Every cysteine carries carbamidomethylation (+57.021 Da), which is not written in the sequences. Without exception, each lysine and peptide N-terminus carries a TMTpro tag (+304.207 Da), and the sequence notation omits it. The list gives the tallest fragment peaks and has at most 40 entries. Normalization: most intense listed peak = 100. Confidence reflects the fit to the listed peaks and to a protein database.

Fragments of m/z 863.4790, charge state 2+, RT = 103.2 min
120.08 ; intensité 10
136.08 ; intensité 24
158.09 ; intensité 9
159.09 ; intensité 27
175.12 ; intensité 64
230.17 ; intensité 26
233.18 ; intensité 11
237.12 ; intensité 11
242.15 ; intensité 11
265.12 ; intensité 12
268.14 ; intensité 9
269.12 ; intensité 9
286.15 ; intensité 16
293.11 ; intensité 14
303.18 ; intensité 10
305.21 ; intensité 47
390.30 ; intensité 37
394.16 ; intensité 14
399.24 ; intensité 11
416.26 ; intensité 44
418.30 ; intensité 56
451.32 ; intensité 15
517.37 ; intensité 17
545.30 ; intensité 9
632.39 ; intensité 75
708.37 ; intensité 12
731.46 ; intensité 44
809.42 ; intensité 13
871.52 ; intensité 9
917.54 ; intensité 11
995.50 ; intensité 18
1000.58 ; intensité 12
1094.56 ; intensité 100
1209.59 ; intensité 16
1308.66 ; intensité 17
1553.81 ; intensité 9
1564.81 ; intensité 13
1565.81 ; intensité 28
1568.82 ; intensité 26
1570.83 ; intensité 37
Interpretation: LVDVWTYELQR
Assignment confidence: 99%
PTMs: only the fixed ones | Elemental formula: C74[13C]7H125N17[15N]2O22 | Precursor mass error: +0.7 ppm | Bonds covered: 10 of 10 | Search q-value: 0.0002 | Neutral mass: 1724.943 Da | Residues whose order the peaks leave open: none
Ion assignments:
y1 +R: 175.12
y2 +Q: 303.18
y3 +L: 416.26
y4 +E: 545.30
y5 +Y: 708.37
y6 +T: 809.42
y7 +W: 995.50
y8 +V: 1094.56
y9 +D: 1209.59
y10 +V: 1308.66
b1 +L: 418.30
b2 +V: 517.37
b3 +D: 632.39
b4 +V: 731.46
b5 +W: 917.54
y1-NH3: 158.09
y2-NH3: 286.15
y3-NH3: 399.24
b6-H2O: 1000.58
a1: 390.30
internal TY-CO: 237.12
internal LQ: 242.15
internal TY: 265.12
internal YE: 293.11
internal TYE: 394.16
imm Y: 136.08
imm W: 159.09
whole tag: 305.21

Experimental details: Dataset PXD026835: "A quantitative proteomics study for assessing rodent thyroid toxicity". The sample under study is from Rattus norvegicus. Tissue lysed in RIPA buffer with inhibitors; SP3 digestion with trypsin; TMTpro 16-plex labelling; two fractions; nano-LC (UltiMate 3000, NanoMate ESI) on Q Exactive HF, top-15 data-dependent acquisition. Sample conditions: strain: Wistar (RjHan:WI), male; material: liver; fraction: 1. Cleaved with trypsin. Note that the data were acquired on Q Exactive HF with HCD fragmentation.